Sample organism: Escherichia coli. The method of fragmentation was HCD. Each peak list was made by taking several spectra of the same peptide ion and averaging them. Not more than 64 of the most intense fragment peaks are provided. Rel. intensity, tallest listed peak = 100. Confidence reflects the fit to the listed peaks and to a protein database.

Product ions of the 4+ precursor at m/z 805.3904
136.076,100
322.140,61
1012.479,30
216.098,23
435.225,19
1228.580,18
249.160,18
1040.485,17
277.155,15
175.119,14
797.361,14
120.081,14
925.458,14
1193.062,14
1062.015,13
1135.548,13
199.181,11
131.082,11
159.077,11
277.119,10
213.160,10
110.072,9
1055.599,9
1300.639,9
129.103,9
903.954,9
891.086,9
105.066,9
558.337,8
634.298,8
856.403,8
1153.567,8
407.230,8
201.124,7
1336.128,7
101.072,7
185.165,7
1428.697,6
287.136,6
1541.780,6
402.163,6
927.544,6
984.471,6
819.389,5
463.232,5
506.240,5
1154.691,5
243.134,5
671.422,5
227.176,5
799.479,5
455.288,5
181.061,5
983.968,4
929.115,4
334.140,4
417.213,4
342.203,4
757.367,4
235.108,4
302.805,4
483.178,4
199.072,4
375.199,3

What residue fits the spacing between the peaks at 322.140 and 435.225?
Here the gap is 113.085, a match for leucine or isoleucine (L/I) with its residue mass of 113.084.

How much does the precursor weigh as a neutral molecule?
By the relation M = (m/z − 1.00728) × 4, M is 3217.532 Da.

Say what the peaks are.
y1 +R at 175.119, y3 +AE at 375.199, y4 +M at 506.240, y5 +Q at 634.298, y6 +Y at 797.361, y7 +K at 925.458, y7++ at 463.232, y8 +D at 1040.485, y9 +I at 1153.567, y10 +F at 1300.639, y11 +Q at 1428.697, y12 +L at 1541.780, y14++ +HQ at 903.954, y15++ +C[+57.0215] at 983.968, y16++ +G at 1012.479, y17++ +V at 1062.015, y18++ +F at 1135.548, y18+++ at 757.367, y19++ +D at 1193.062, y20++ +A at 1228.580, y20+++ at 819.389, y22++ +SQ at 1336.128, y22+++ at 891.086, b2 +SA at 159.077, b3 +Y at 322.140, b4 +L at 435.225, y2-NH3 at 287.136, b4-H2O at 417.213, a2 at 131.082, a4 at 407.230, internal LI-CO at 199.181, internal IS at 201.124, internal SQ at 216.098, internal LI at 227.176, internal AY at 235.108, internal YL-CO at 249.160, internal YL at 277.155, internal ADF at 334.140, internal SQAD at 402.163, internal GC[+57.0215]HQ at 483.178, immonium Q at 101.072, immonium H at 110.072, immonium F at 120.081, immonium Y at 136.076, y15++ 13C at 984.471

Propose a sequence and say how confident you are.
- SAYLISQADFVGC[+57.0215]HQLQFIDKYQMAER (confidence 0.99)

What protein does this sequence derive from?
Probable pyruvate-flavodoxin oxidoreductase (ydbK, P52647), residues 477 to 503.

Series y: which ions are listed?
y1, y3, y4, y5, y6, y7, y8, y9, y10, y11, y12, y14, y15, y16, y17, y18, y19, y20 and y22.

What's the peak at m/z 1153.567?
Ion: y9. m/z: 1153.567. Corresponds to the last 9 residues (IDKYQMAER), charge 1+.